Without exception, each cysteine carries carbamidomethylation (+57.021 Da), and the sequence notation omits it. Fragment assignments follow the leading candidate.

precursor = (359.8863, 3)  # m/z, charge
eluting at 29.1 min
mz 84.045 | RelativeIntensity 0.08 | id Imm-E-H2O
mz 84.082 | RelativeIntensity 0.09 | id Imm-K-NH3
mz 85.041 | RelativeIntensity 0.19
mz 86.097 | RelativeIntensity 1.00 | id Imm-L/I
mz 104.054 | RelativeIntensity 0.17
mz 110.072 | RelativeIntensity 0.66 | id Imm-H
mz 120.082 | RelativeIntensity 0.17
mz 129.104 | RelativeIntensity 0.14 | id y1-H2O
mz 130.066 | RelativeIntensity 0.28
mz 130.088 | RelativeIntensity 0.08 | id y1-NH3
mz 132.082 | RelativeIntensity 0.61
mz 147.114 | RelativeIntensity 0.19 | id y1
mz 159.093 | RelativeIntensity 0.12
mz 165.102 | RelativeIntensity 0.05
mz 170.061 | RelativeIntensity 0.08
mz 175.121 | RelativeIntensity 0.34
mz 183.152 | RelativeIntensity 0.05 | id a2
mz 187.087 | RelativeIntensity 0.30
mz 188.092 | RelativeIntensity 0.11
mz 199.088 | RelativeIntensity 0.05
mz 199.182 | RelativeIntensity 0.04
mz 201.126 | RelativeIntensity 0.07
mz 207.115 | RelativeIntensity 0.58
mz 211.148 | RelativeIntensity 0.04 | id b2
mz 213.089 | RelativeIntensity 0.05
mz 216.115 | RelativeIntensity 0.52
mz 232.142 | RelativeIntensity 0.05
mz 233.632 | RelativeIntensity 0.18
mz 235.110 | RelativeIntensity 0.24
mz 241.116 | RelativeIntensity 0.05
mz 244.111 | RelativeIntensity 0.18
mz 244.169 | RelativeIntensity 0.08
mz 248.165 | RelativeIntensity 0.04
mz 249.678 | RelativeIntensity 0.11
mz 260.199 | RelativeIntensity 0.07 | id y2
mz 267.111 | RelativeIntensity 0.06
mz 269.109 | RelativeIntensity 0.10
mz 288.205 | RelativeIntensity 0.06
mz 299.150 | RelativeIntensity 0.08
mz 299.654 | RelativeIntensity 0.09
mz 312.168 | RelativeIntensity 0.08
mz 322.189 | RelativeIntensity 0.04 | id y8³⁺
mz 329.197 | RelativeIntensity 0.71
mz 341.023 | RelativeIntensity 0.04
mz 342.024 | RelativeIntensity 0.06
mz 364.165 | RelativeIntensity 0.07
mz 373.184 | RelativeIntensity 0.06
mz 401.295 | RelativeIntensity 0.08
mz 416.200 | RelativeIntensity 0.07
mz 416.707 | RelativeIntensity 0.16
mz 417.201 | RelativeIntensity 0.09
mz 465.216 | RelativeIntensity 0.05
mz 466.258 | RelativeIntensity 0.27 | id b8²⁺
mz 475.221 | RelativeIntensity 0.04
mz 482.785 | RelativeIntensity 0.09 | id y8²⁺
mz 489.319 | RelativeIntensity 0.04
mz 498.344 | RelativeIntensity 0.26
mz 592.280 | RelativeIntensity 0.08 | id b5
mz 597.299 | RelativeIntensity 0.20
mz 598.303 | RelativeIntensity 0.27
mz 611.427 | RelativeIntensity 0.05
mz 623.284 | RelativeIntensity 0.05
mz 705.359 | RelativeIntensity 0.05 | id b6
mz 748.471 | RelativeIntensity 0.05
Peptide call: IPDEHLILK (weak)
Neutral mass: 1076.637 Da

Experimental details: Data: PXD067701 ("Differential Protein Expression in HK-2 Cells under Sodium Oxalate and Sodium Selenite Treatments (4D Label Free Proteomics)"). The sample was prepared from Homo sapiens. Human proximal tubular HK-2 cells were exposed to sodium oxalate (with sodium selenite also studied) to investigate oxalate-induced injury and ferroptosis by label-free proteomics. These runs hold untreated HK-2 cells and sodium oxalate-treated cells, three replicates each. Conditions of this sample: strain: HK-2; material: cells. The protease here was trypsin. Instrument: Q Exactive; fragmentation: HCD.